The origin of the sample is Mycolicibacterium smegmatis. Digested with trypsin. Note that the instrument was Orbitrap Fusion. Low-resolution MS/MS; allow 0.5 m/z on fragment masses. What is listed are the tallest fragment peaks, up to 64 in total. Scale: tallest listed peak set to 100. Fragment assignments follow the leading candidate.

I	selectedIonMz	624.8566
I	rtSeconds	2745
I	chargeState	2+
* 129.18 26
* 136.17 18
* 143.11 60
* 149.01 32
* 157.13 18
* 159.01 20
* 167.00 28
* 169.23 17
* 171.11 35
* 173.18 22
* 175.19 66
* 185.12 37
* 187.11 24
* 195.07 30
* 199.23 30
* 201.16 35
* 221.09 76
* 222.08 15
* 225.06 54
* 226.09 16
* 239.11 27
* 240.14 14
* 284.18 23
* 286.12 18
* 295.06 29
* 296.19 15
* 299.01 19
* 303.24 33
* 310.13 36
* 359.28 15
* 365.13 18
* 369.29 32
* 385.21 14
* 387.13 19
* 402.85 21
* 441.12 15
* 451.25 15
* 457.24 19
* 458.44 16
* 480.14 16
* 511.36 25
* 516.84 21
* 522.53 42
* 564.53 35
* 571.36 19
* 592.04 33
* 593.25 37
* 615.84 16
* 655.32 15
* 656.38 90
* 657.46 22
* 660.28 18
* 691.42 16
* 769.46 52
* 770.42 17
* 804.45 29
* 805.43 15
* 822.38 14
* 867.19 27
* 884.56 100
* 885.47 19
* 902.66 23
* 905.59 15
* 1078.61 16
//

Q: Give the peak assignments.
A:
ion	m/z
a2	143.11
y1-H2O	157.13
b2	171.11
y1	175.19
b4	365.13
y7++	385.21
b5	480.14
y9++	511.36
b6	593.25
precursor-H2O++	615.84
y6	656.38
y6 isotope	657.46
y7	769.46
y7 isotope	770.42
y8	884.56
y8 isotope	885.47
y10	1078.61

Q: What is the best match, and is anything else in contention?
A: AVGHDLPSALLR (prob. 0.99)

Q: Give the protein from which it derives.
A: 3-hydroxy-3-methylglutaryl-CoA lyase (MSMEG_2072, A0QU45), residues 282 to 293.

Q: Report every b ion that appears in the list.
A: b2, b4, b5 and b6.